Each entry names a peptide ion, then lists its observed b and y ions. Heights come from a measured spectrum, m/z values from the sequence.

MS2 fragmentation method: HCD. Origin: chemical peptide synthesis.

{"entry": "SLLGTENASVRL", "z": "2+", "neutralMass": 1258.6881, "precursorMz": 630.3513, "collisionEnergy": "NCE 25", "productMz": [201.123, 288.203, 314.207, 371.229, 387.271, 445.241, 472.277, 473.751, 474.303, 530.293, 545.341, 564.804, 586.835, 601.319, 659.383, 715.362, 786.399, 788.426, 889.474, 946.495, 972.500, 1059.579], "relInt": [51, 12, 20, 5, 4, 3, 5, 2, 15, 75, 9, 7, 3, 2, 19, 1, 4, 26, 21, 100, 1, 37], "assignment": ["b2", "y2", "b3", "b4", "y3", "y8^2", "b5", "y9^2", "y4", "y10^2", "y5", "b11^2", "y11^2", "b6", "y6", "b7", "b8", "y7", "y8", "y9", "b10", "y10"]}

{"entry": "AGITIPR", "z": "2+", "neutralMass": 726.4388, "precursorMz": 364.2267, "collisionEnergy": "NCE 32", "productMz": [129.066, 175.119, 242.150, 272.172, 343.198, 385.256, 486.303, 599.388, 656.409], "relInt": [5, 13, 2, 29, 1, 16, 100, 8, 16], "assignment": ["b2", "y1", "b3", "y2", "b4", "y3", "y4", "y5", "y6"]}

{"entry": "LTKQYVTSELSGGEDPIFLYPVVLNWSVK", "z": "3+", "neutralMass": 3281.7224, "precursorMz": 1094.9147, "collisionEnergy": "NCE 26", "productMz": [147.113, 333.213, 471.293, 519.293, 521.308, 602.840, 633.336, 634.356, 733.424, 746.420, 804.891, 834.472, 837.984, 845.488, 853.418, 895.498, 909.960, 921.504, 944.556, 983.494, 1040.036, 1041.609, 1050.547, 1121.568, 1163.631, 1204.672, 1250.663, 1317.757, 1464.825, 1493.748, 1608.775, 1674.962, 1818.912], "relInt": [2, 2, 5, 6, 16, 8, 5, 9, 7, 8, 5, 3, 4, 9, 4, 1, 5, 2, 4, 6, 4, 100, 4, 2, 5, 34, 2, 15, 13, 2, 8, 3, 1], "assignment": ["y1", "y3", "b4", "y4", "y9^2", "y10^2", "y5", "b5", "b6", "y6", "b15^2", "b7", "y14^2", "y7", "b16^2", "y15^2", "b17^2", "b8", "y8", "b18^2", "b19^2", "y9", "b9", "b20^2", "b10", "y10", "b11", "y11", "y12", "b14", "b15", "y14", "b17"]}

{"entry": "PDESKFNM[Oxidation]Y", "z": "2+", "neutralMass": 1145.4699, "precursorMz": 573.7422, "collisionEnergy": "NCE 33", "productMz": [182.081, 213.087, 329.117, 342.130, 429.162, 443.159, 483.205, 557.257, 704.325, 718.323, 805.355, 818.368, 934.398, 965.403, 1049.424], "relInt": [66, 100, 31, 34, 18, 9, 8, 12, 18, 17, 48, 12, 30, 9, 65], "assignment": ["y1", "b2", "y2", "b3", "b4", "y3", "b8^2", "b5", "b6", "y5", "y6", "b7", "y7", "b8", "y8"]}

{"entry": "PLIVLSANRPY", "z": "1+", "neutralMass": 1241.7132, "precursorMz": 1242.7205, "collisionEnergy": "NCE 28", "productMz": [211.144, 279.134, 324.228, 423.297, 435.235, 536.381, 549.278, 620.315, 623.413, 707.347, 808.493, 964.594], "relInt": [5, 10, 13, 23, 8, 14, 7, 7, 10, 6, 4, 100], "assignment": ["b2", "y2", "b3", "b4", "y3", "b5", "y4", "y5", "b6", "y6", "b8", "b9"]}

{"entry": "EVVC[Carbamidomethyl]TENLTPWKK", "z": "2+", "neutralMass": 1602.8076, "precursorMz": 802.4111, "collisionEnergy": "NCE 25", "productMz": [147.113, 229.118, 275.208, 328.187, 488.217, 558.340, 638.821, 659.388, 688.356, 718.308, 737.890, 772.472, 832.351, 886.515, 945.435, 1015.557, 1046.482, 1116.605, 1276.635, 1375.704], "relInt": [12, 44, 12, 15, 5, 84, 46, 25, 100, 4, 10, 6, 4, 20, 10, 16, 14, 37, 54, 24], "assignment": ["y1", "b2", "y2", "b3", "b4", "y4", "y10^2", "y5", "y11^2", "b6", "y12^2", "y6", "b7", "y7", "b8", "y8", "b9", "y9", "y10", "y11"]}

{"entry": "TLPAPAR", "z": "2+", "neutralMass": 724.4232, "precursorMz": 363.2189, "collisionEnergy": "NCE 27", "productMz": [175.119, 215.139, 256.153, 343.209, 414.246, 511.299], "relInt": [6, 10, 47, 45, 13, 100], "assignment": ["y1", "b2", "y5^2", "y3", "y4", "y5"]}